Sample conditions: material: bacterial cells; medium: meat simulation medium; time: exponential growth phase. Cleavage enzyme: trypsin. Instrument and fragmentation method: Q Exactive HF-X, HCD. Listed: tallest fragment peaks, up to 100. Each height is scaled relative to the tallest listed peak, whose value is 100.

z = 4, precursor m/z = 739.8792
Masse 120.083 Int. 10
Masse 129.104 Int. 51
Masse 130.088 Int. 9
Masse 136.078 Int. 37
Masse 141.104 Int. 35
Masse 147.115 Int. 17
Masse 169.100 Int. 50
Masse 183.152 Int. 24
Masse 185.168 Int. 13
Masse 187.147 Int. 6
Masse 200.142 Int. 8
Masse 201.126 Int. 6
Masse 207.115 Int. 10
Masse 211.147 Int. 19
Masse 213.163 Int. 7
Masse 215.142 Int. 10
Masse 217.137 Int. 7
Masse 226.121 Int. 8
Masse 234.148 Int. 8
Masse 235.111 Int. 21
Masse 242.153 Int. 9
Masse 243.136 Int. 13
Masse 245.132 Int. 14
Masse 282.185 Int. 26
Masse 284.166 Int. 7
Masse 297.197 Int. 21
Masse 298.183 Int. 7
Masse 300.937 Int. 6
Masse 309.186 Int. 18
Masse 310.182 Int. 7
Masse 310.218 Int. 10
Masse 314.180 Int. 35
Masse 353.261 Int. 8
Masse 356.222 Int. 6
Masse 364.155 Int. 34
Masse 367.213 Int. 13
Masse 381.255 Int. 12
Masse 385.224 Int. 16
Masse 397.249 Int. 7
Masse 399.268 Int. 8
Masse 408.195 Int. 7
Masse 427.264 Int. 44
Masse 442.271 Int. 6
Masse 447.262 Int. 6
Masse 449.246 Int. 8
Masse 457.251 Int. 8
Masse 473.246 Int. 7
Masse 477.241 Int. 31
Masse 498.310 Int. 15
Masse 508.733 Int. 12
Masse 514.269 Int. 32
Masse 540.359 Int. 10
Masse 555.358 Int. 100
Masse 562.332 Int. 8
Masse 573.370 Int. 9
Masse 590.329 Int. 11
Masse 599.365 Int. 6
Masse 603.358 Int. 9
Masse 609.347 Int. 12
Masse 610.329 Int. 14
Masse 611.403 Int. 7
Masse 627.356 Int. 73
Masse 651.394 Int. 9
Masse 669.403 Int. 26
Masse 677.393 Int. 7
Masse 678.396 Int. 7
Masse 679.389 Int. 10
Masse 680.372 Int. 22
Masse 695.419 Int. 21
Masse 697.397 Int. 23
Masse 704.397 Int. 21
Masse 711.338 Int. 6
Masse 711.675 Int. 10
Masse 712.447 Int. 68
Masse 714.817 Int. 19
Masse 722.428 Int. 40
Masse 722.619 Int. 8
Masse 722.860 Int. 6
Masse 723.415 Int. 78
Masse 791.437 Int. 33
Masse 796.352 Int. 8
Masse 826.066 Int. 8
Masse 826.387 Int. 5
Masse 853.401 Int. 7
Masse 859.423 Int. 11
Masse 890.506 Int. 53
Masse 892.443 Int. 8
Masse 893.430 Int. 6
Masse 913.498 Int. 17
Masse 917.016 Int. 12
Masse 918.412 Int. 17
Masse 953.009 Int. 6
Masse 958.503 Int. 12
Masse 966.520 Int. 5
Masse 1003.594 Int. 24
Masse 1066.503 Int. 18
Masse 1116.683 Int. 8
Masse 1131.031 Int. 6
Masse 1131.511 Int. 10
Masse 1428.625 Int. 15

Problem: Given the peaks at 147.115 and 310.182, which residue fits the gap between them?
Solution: Measured gap 163.067 versus residue mass 163.063: a match to tyrosine (Y).

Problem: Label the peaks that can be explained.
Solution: 147.12 -> y1; 310.18 -> y2; 473.25 -> y3; 853.40 -> y6; 508.73 -> y7^2; 1428.63 -> y11; 714.82 -> y11^2; 796.35 -> y12^2; 918.41 -> y14^2; 1066.50 -> y17^2; 711.34 -> y17^3; 1131.03 -> y18^2; 859.42 -> y21^3; 892.44 -> y22^3; 169.10 -> b2; 282.19 -> b3; 381.26 -> b4; 913.50 -> b17^2; 129.10 -> y1-H2O; 130.09 -> y1-NH3; 141.10 -> a2; 353.26 -> a4; 120.08 -> imm(F); 136.08 -> imm(Y); 711.68 -> y17^3+i

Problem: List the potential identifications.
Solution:
* APIVTTIEPAKPFYPAEDYHQDYYK [0.99]
Further peaks fit a co-eluting peptide: YAELIVSTGVNVSK, 2+, precursor 740.41. Ions: 234.15 -> y2; 235.11 -> b2; 364.16 -> b3; 447.26 -> y4; 477.24 -> b4; 590.33 -> b5; 603.36 -> y6; 791.44 -> y8; 890.51 -> y9; 1003.59 -> y10; 1116.68 -> y11